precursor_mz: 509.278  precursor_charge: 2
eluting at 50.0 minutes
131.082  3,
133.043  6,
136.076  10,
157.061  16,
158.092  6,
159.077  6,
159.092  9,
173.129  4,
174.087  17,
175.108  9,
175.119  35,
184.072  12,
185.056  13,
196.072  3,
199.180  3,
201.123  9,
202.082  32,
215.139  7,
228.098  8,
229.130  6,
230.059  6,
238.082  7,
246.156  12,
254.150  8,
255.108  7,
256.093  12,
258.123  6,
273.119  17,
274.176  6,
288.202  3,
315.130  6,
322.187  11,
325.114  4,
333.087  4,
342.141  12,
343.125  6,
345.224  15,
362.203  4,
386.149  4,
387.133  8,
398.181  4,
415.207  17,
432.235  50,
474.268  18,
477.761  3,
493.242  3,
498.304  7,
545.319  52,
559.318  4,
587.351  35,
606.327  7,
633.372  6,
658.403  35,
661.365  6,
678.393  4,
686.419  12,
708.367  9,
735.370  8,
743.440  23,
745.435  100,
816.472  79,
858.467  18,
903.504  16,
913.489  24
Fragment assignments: 175.12 y1 +R, 246.16 y2 +A, 432.24 y3 +W, 545.32 y4 +I, 658.40 y5 +L, 745.44 y6 +S, 816.47 y7 +A, 903.50 y8 +S, 202.08 b2 +NS, 273.12 b3 +A, 158.09 y1-NH3, 229.13 y2-NH3, 415.21 y3-NH3, 184.07 b2-H2O, 185.06 b2-NH3, 255.11 b3-H2O, 256.09 b3-NH3, 342.14 b4-H2O, 343.13 b4-NH3, 174.09 a2, 131.08 internal SA-CO, 159.08 internal SA, 173.13 internal SL-CO, 201.12 internal SL, 258.12 internal WA, 159.09 imm(W)
Interpretation: NSASLIWAR
Match confidence: 99%
Other contenders: -
Modifications: none
Chemical formula: C45H72N14O13
Calculated monoisotopic mass: 1016.5403 Da
Share of listed intensity explained: 63%
Cleavages seen: 8 of 8
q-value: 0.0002
Organism: Mus musculus
Observed mass: 1016.541 Da

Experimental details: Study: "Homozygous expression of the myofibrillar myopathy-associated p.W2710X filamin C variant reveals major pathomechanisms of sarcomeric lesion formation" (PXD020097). The specimen is from Mus musculus. The sample: material: soleus muscle fiber sarcoplasm, laser-microdissected; extract: tryptic digest. The protein sample was treated with trypsin for digestion. Acquired on Q Exactive.